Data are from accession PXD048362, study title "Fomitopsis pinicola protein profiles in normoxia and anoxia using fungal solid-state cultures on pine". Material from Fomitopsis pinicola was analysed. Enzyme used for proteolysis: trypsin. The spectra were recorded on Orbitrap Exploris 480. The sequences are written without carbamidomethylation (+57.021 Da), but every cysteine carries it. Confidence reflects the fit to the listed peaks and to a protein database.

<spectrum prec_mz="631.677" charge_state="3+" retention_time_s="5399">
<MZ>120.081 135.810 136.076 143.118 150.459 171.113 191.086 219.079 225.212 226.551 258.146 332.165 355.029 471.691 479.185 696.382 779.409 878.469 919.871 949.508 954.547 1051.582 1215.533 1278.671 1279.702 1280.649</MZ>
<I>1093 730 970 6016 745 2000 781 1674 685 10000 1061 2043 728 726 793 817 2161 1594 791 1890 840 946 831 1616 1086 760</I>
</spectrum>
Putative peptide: AVSMIITDLAVFDVDRK, probability 0.90
Matched intensity: 52% | Backbone bonds with an ion: 7 of 16 | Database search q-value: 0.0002 | From protein: Succinyl-CoA:3-ketoacid-coenzyme A transferase (FOMPIDRAFT_158854, S8EPL1) | Residues: 476-492
Peak identities: 143.118: a2 | 779.409: y6 | 332.165: internal-SMI | 171.113: b2 | 949.508: y8 | 219.079: internal-SM | 1278.671: y11 | 878.469: y7 | 120.081: immonium F | 258.146: b3 | 696.382: y12(2+) | 191.086: internal-SM-CO